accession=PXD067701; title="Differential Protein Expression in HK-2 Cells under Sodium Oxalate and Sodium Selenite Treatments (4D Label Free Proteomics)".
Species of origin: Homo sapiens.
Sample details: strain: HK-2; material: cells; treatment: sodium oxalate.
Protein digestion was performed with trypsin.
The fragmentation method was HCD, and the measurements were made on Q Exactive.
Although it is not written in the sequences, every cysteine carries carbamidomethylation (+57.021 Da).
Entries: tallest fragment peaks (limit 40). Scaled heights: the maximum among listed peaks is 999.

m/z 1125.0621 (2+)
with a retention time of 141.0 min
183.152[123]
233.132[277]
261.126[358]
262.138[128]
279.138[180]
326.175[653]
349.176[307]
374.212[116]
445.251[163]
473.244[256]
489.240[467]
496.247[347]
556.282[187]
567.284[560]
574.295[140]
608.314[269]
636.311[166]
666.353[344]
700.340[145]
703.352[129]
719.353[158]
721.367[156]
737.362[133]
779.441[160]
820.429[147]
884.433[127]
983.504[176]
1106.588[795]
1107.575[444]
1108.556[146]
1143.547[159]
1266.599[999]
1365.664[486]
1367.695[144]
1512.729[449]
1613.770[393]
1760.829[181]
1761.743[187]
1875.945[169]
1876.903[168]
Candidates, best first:
#1 YPLDFTFVCPTEIVAFSDK (confidence 0.99)
Calculated monoisotopic mass: 2248.0762 Da
Precursor mass error: +14.9 ppm
Matched intensity: 70%
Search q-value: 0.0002
Protein match: Thioredoxin-dependent peroxide reductase, mitochondrial (PRDX3, P30048)
Organism: Homo sapiens
Observed mass: 2248.110 Da
Termini: one end was not made by the enzyme
Order taken from the database: Y1-P2, P10-E12, D18-K19
Interpreted peaks: 233.132 is a2, 261.126 is b2, 262.138 is y2, 326.175 is int(PLD), 349.176 is y3, 374.212 is b3, 473.244 is int(PLDF), 489.240 is b4, 496.247 is y4, 567.284 is y5, 574.295 is int(PLDFT), 608.314 is a5, 636.311 is b5, 666.353 is y6, 719.353 is b6-H2O, 721.367 is int(PLDFTF), 737.362 is b6, 779.441 is y7, 884.433 is b7, 983.504 is b8, 1106.588 is y10, 1143.547 is b9, 1266.599 is y11, 1365.664 is y12